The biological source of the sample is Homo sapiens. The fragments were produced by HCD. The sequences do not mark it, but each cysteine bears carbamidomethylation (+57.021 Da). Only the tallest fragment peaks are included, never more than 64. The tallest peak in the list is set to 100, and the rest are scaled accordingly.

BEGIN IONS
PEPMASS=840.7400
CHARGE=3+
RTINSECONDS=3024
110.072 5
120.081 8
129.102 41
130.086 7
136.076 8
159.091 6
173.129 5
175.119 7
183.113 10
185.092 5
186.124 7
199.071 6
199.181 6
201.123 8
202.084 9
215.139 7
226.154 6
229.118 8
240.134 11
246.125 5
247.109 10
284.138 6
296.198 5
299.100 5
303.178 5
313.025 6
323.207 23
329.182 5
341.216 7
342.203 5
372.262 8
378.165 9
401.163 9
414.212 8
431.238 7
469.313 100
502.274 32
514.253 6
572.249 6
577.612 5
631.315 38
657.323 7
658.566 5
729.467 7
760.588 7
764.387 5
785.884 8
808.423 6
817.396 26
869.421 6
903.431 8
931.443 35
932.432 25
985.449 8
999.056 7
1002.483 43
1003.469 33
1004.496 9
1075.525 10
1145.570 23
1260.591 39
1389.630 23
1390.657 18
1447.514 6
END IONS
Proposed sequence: (+43.01)-EEKRRQFEDEKANWEAQQR, 99%
PTMs: carbamylation on the N-terminus | Explained intensity: 27% | Backbone bonds with an ion: 8 of 18 | Source protein: Septin-7 (SEPTIN7, Q16181) | Organism: Homo sapiens | Neutral mass: 2519.198 Da
What each peak is: y1 175.119 | y2 303.178 | y3 431.238 | y4 502.274 | y5 631.315 | y6 817.396 | y7 931.443 | y8 1002.483 | y3-NH3 414.212 | y8-NH3 985.449 | internal EKA 329.182 | F immonium 120.081 | W immonium 159.091